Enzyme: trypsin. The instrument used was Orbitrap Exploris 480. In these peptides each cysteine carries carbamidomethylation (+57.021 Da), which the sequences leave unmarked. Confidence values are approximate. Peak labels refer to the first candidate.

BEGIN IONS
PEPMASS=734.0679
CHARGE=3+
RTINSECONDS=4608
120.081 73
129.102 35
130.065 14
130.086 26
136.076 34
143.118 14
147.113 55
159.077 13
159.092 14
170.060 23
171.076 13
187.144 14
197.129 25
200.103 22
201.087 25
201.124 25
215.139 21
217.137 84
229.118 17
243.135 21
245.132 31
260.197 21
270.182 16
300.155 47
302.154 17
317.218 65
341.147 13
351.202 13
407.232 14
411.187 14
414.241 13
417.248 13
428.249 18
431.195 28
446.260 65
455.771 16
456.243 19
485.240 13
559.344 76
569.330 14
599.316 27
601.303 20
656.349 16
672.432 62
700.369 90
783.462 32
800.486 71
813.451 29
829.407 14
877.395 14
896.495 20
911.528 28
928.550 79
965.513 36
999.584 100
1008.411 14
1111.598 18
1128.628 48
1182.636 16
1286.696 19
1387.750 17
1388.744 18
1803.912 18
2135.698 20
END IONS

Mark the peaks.
129.102: y1-H2O
130.086: y1-NH3
147.113: y1
159.077: int SA
187.144: int LT-CO
197.129: int LT-H2O
200.103: int AQ
201.087: int AE
215.139: int LT
217.137: a2
243.135: int EI
245.132: b2
260.197: y2
270.182: int IGV
300.155: int LGE
302.154: b3
317.218: y3
428.249: y4-H2O
431.195: b4
446.260: y4
455.771: y8-H2O++
559.344: y5
601.303: b6
672.432: y6
700.369: b7
783.462: y7-NH3
800.486: y7
813.451: b8
896.495: b9-H2O
911.528: y8-NH3
928.550: y8
999.584: y9
1111.598: y10-NH3
1128.628: y10
1182.636: y11-NH3
1286.696: y12
1387.750: y13
1388.744: y13 isotope

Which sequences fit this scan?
{"MLGEIGVLTSAEAQQIIEGLK": 0.99}

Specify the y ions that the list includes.
y1, y2, y3, y4, y5, y6, y7, y8, y9, y10, y12 and y13.

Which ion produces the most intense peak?
The peak at m/z 999.584 comes from y9, that is, the last 9 residues (AQQIIEGLK), charge 1+.

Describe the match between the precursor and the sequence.
The theoretical value, m/z 734.0680, yields a relative error of -0.1 ppm.